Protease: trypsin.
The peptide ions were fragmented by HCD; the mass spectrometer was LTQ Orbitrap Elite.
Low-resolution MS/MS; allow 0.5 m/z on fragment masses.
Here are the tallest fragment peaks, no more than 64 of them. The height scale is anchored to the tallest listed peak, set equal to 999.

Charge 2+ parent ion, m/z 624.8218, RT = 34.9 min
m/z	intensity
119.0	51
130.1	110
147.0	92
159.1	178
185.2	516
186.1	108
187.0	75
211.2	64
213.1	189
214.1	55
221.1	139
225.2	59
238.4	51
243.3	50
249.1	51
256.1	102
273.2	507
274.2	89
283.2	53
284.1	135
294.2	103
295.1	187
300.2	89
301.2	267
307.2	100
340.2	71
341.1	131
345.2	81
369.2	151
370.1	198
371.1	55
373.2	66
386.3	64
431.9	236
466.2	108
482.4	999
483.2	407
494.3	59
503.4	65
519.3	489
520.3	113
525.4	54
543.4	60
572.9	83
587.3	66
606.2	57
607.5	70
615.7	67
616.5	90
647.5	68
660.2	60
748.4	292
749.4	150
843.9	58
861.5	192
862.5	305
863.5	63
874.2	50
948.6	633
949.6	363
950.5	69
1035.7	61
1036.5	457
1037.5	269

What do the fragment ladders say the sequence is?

A neutral mass of 1247.629 Da follows from the precursor at m/z 624.8218 with charge 2+.

y series, read from the C-terminus, starting from water plus a proton (19.018):
y1 147.0: +128.0 = K/Q
y2 294.2: +147.2 = F
y4 519.3: +225.1 = a gap consistent with K/Q + P
y5 647.5: +128.2 = K/Q
y6 748.4: +100.9 = T
y7 861.5: +113.1 = L/I
y8 948.6: +87.1 = S
Subtracting the last y ion from MH+: 300.0 = a gap consistent with H + Y, or N + W

What the steps support is [300.0 Da]SLT(K/Q)[225.1 Da]F(K/Q); they leave the rest open. Mass does not tell L from I, so L stands for either.

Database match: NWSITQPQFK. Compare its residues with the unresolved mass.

300.0: NW, 300.122 by calculation
225.1: PQ, 225.111 by calculation
Peptide mass: 1247.630 Da (calculated).

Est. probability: 0.99
Annotation:
* 948.6 = y(8)
* 273.2 = a(2)
* 519.3 = y(4)
* 949.6 = y(8) isotope
* 748.4 = y(6)
* 301.2 = b(2)
* 370.1 = b(3)-H2O
* 861.5 = y(7)
* 159.1 = imm. W
* 749.4 = y(6) isotope
* 284.1 = b(2)-NH3
* 520.3 = y(4) isotope
* 130.1 = y(1)-NH3
* 294.2 = y(2)
* 147.0 = y(1)
* 647.5 = y(5)
* 371.1 = b(3)-H2O isotope
* 283.2 = b(2)-H2O